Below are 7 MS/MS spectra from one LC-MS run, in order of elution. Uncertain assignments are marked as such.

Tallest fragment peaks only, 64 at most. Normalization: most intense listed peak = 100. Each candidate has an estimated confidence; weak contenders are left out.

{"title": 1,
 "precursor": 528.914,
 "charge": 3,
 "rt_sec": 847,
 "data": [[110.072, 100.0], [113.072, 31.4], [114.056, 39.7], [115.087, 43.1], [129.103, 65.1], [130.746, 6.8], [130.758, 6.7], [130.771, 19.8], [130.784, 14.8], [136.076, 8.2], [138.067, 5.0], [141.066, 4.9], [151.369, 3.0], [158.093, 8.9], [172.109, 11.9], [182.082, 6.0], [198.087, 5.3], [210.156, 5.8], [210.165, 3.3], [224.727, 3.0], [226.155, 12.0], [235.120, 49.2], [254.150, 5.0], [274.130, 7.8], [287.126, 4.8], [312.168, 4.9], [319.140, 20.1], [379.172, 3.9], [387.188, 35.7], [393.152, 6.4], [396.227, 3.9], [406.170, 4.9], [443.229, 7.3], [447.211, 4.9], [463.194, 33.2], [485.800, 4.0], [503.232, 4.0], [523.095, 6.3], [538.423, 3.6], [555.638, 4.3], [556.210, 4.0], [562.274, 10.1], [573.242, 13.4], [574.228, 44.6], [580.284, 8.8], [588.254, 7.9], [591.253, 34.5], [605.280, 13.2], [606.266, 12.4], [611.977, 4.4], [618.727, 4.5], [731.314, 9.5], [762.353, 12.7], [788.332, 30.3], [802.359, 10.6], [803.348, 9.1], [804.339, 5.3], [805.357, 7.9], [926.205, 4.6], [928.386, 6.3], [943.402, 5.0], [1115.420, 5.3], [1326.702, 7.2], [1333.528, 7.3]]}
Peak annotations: -
Top hit: no confident match

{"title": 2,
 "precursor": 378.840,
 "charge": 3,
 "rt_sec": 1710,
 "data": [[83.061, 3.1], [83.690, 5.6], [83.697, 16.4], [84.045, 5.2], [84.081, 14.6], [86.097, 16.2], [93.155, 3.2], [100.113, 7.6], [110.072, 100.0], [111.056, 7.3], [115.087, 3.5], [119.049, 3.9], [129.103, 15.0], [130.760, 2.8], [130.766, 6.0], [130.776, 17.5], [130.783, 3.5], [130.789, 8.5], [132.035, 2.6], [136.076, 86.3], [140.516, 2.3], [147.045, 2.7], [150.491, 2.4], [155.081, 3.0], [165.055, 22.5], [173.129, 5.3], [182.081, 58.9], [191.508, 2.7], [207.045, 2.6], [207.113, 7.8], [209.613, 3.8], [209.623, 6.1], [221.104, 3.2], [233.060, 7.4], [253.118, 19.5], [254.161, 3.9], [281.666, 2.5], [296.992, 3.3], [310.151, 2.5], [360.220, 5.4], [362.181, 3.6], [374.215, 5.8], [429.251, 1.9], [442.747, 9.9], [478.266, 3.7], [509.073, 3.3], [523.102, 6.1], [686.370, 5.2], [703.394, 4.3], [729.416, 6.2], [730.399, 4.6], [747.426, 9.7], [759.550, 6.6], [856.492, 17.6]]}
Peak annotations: -
Top hit: unidentified

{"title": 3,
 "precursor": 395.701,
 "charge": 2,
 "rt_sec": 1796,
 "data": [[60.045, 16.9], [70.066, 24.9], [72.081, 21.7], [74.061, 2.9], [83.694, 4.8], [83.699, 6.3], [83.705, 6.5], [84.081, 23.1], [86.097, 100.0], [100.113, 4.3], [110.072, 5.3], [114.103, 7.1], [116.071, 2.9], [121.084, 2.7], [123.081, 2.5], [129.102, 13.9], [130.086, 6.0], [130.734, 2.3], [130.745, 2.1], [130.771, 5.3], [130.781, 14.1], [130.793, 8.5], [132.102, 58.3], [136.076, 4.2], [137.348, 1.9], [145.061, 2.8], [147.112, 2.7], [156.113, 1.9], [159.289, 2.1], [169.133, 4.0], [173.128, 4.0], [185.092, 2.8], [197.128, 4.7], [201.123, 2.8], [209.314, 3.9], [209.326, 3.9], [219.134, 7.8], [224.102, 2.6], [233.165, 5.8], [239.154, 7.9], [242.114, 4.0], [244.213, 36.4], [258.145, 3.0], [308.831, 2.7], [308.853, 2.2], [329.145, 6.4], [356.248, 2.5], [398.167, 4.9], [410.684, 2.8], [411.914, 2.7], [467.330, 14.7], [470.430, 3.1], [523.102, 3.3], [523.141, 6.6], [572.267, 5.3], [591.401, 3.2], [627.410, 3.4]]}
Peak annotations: 60.045 immonium S, 70.066 immonium P, 74.061 immonium T, 86.097 immonium L/I, 132.102 y1+, 145.061 b2+, 185.092 int SP, 201.123 y2-H2O+, 219.134 y2+, 224.102 b3-H2O+, 242.114 b3+, 329.145 b4+, 572.267 b7+
Top hit: GSPSATASI
Reliability: 55%
Other possibilities: GSPSSGVTV - 10%; none of these - 35%

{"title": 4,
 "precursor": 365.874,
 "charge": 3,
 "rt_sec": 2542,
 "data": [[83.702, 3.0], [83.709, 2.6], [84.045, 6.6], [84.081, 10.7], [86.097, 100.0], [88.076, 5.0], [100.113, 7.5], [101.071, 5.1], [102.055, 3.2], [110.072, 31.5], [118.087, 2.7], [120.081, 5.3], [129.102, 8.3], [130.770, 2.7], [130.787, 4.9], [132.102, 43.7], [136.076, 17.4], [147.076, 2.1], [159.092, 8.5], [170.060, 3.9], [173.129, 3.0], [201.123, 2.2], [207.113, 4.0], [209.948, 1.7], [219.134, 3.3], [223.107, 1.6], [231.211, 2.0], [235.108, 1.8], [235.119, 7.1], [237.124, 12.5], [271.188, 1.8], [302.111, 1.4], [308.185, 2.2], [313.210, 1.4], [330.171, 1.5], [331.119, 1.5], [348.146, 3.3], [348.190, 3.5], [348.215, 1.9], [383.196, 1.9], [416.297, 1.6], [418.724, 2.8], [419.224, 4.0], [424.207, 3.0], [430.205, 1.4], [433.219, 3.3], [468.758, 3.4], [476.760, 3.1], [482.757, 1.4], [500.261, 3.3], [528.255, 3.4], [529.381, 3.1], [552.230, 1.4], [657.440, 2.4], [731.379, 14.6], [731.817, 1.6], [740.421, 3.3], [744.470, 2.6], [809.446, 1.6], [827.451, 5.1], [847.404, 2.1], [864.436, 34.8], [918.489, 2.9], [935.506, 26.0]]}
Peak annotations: -
Top hit: no peptide assigned

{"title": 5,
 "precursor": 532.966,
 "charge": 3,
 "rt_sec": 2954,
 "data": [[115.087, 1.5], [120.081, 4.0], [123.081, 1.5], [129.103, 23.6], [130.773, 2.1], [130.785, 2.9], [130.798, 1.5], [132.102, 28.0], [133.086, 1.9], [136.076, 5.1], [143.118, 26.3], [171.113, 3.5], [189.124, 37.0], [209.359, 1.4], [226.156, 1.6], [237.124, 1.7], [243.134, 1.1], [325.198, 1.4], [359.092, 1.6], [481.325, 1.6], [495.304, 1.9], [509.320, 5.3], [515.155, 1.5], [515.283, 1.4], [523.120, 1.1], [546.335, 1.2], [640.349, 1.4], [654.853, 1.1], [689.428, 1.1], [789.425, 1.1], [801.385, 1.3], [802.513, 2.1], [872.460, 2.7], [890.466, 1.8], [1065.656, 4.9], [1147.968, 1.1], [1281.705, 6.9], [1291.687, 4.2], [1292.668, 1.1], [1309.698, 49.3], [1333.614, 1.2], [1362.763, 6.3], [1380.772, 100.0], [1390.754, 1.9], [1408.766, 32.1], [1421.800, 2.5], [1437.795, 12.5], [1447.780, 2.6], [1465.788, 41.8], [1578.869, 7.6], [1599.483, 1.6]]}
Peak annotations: 132.102 y1+, 171.113 y2-H2O+, 189.124 y2+, 325.198 b3+, 481.325 a5+, 509.320 b5+, 789.425 y9+, 872.460 y10-H2O+, 890.466 y10+, 1281.705 a14+, 1291.687 b14-H2O+, 1292.668 b14-NH3+, 1309.698 b14+, 1380.772 a15+, 1390.754 b15-H2O+, 1408.766 b15+, 1437.795 a16+, 1447.780 b16-H2O+, 1465.788 b16+
Top hit: APRAIPTTGRGSSGVGL
Reliability: 90%

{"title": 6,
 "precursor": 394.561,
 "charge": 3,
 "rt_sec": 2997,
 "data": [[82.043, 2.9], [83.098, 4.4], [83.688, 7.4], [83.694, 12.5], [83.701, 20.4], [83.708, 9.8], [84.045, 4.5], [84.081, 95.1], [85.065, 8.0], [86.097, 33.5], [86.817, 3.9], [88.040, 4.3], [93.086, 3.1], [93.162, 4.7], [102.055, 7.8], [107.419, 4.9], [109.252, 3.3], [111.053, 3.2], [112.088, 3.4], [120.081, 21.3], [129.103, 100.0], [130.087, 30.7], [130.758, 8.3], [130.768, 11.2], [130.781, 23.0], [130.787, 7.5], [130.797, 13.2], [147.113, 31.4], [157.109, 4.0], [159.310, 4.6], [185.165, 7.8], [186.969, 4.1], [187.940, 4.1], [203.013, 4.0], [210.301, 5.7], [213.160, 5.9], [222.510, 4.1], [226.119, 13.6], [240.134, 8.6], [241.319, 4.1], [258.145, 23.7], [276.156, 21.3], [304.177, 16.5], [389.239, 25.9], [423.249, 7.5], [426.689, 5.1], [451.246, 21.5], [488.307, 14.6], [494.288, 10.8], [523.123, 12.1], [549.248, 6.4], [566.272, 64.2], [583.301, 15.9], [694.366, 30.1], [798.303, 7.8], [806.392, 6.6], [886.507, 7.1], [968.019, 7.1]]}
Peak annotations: 84.045 immonium E-H2O, 84.081 immonium K-NH3, 86.097 immonium L/I, 88.040 immonium D, 102.055 immonium E, 112.088 immonium R-NH3, 120.081 immonium F, 129.103 y1-H2O+, 130.087 y1-NH3+, 147.113 y1+, 185.165 int VI-CO, 213.160 int VI, 258.145 y2-H2O+, 276.156 y2+, 304.177 b2+, 389.239 y3+, 423.249 a3+, 451.246 b3+, 488.307 y4+, 549.248 b4-NH3+, 566.272 b4+, 694.366 b5+
Top hit: RFFDKVIEK
Reliability: 99%

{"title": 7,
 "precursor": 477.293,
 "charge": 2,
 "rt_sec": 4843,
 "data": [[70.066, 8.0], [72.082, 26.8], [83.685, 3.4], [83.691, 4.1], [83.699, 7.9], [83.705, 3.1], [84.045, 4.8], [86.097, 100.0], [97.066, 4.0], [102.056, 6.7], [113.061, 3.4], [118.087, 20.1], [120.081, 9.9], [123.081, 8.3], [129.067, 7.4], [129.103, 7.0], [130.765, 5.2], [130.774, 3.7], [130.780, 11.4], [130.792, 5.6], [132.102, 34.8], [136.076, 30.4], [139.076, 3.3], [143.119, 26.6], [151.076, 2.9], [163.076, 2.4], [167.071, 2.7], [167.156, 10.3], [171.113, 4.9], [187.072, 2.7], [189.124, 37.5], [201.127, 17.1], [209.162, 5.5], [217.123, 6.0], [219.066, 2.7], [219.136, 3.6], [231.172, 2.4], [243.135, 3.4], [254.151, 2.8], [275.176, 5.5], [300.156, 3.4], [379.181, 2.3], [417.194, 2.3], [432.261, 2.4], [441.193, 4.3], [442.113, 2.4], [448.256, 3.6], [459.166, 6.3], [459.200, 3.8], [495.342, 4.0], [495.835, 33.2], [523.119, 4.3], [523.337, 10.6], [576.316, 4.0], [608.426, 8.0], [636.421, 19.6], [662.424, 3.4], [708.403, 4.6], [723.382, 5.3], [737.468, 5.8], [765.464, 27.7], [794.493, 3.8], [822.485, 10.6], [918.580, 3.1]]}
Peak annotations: 70.066 immonium P, 72.082 immonium V, 84.045 immonium E-H2O, 86.097 immonium L/I, 102.056 immonium E, 132.102 y1+, 171.113 y2-H2O+, 187.072 int EG, 189.124 y2+, 243.135 int LE, 300.156 y3-H2O+, 495.342 a5+, 523.337 b5+, 608.426 a6+, 636.421 b6+, 737.468 a7+, 765.464 b7+, 794.493 a8+, 822.485 b8+
Top hit: LPRGVLEGL
Reliability: 75%
Other possibilities: none of these - 25%

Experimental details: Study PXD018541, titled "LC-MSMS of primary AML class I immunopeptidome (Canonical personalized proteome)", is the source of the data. The material is from Homo sapiens. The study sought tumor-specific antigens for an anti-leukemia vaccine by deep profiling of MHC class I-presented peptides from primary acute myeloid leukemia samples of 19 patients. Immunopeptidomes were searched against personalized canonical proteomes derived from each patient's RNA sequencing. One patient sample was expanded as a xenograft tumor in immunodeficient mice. Sample conditions: material: leukemic blasts; clinical group: acute myeloid leukemia; extract: MHC class I peptides. Enzyme: none (no digestion step). The experiment used Q Exactive HF as its mass spectrometer.